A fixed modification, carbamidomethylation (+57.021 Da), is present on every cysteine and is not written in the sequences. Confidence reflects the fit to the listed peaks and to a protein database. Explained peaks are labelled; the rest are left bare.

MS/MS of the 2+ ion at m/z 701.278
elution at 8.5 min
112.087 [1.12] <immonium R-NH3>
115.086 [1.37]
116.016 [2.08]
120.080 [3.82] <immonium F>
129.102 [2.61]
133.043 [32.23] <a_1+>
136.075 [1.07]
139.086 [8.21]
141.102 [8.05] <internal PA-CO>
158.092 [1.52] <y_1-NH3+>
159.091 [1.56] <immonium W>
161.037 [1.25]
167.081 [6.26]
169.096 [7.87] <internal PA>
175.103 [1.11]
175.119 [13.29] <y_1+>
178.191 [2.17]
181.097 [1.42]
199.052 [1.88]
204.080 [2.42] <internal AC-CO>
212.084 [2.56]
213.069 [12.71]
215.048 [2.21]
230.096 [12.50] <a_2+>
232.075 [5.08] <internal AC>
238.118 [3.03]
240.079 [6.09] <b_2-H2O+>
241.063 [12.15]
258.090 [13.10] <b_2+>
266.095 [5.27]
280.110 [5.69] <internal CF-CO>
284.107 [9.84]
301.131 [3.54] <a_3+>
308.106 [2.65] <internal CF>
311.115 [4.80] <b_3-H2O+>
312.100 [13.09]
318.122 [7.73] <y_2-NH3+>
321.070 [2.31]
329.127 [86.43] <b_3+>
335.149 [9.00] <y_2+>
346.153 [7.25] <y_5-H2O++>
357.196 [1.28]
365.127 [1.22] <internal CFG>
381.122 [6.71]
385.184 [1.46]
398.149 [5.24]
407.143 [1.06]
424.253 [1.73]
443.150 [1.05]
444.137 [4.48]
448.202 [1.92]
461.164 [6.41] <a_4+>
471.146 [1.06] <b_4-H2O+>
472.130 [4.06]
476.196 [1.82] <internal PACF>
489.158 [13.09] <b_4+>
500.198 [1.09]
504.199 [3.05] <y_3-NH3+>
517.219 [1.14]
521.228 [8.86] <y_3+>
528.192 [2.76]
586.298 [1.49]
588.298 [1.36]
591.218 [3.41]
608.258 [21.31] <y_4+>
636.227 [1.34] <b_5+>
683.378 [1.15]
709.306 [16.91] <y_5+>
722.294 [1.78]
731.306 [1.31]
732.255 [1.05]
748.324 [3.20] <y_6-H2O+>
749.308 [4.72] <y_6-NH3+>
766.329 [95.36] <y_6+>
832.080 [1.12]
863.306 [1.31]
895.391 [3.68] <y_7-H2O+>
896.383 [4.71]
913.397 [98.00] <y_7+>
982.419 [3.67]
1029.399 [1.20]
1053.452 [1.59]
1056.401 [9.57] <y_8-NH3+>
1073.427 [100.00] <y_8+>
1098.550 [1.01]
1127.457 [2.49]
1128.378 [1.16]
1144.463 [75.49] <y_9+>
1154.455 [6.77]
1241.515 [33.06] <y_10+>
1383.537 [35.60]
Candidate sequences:
- CPACFGTSWCR	very high, 99%
Mods: only the fixed ones
Monoisotopic mass: 1400.5424 Da
Matched intensity: 79%
Backbone bonds with an ion: 10 of 10
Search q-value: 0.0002
Residues the ladder does not order: none

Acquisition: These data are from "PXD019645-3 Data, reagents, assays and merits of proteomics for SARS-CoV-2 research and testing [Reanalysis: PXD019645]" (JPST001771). Conditions of this sample: material: cells. Digested with trypsin. The mass spectrometer used for acquisition was Orbitrap Fusion Lumos.